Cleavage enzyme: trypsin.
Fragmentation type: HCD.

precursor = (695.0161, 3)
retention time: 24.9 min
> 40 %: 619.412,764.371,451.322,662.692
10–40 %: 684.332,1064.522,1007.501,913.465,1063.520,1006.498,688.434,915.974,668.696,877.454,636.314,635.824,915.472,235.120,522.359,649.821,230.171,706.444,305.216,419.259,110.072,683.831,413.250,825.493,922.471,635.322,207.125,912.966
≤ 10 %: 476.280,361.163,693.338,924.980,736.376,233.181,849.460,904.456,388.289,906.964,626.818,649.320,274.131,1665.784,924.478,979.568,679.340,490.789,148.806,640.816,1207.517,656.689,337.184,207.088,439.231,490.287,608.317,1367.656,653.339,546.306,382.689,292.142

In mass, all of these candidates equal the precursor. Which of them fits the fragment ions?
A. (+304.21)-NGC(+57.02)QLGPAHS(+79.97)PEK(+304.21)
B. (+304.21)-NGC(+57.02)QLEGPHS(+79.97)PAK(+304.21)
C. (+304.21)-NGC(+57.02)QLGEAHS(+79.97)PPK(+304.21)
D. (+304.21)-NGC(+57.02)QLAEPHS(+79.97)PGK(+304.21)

Select B ((+304.21)-NGC(+57.02)QLEGPHS(+79.97)PAK(+304.21)).

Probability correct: 99%
Explained peaks: y1 +K(+304.21) = 451.322, y2 +A = 522.359, y3 +P = 619.412, b1 +(+304.21)-N = 419.259, b2 +G = 476.280, b3 +C(+57.02) = 636.314, b4 +Q = 764.371, b5 +L = 877.454, b6 +E = 1006.498, b7 +G = 1063.520, b9^2+ +PH = 649.320, y4-H3PO4 = 688.434, y5-H3PO4 = 825.493, y5-H3PO4^2+ = 413.250, y7-H3PO4 = 979.568, y7-H3PO4^2+ = 490.287, b10-H3PO4^2+ = 683.831, a3 = 608.317, a4 = 736.376, a5 = 849.460, PH-CO internal = 207.125, PH internal = 235.120, GPH internal = 292.142, Imm-H = 110.072, intact tag = 305.216, y7-H3PO4^2+ 13C = 490.789, b6 13C = 1007.501, b7 13C = 1064.522